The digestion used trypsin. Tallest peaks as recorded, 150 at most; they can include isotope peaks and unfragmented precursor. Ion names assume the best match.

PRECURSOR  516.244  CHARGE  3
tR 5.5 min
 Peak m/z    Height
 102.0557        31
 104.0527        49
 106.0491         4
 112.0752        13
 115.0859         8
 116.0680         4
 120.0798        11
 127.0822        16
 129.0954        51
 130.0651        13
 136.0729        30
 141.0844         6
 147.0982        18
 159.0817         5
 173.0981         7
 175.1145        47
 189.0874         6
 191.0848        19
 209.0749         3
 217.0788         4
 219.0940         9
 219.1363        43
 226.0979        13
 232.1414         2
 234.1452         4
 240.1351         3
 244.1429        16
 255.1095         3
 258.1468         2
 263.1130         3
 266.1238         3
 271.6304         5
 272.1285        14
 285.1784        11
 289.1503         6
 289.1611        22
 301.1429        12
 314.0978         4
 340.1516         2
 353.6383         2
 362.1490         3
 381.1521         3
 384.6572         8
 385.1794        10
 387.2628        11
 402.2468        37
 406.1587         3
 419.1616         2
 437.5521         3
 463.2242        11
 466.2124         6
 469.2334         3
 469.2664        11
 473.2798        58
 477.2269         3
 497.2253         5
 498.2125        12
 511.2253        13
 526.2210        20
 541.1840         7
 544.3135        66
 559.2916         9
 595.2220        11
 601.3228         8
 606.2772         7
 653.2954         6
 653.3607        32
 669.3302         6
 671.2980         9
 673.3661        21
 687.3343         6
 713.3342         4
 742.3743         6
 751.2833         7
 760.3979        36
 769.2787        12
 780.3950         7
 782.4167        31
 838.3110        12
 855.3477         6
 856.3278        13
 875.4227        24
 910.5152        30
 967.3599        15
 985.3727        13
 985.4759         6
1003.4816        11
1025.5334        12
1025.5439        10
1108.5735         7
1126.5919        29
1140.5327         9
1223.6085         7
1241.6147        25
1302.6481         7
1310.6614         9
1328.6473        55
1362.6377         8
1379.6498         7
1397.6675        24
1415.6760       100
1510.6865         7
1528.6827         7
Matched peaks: 289.1611 [y2+], 402.2468 [y3+], 473.2798 [y4+], 544.3135 [y5+], 673.3661 [y6+], 760.3979 [y7+], 875.4227 [y8+], 1003.4816 [y9+], 1140.5327 [y10+], 671.2980 [b5+], 742.3743 [y7-H2O+], 985.4759 [y9-H2O+], 263.1130 [b4-H2O++], 769.2787 [b6-NH3+], 384.6572 [b6-H2O++], 855.3477 [b7-H2O+], 856.3278 [b7-NH3+], 985.3727 [b8-NH3+], 381.1521 [int(HQD)], 102.0557 [imm E], 136.0729 [imm Y]
Top hit: QNYHQDSEAAINR with an M+1 precursor (strong, 90%)
Formula: C63H96N22O24
Calculated monoisotopic mass: 1544.6968 Da
Order not fixed by the main ion series: Q1-Y3, N12-R13
Probable second peptide in the scan: MSSDTDKEHEVIR [z=3] - 782.4167 [y6+], 910.5152 [y7+], 1025.5334 [y8+], 1126.5919 [y9+], 1241.6147 [y10+], 1328.6473 [y11+], 1415.6760 [y12+]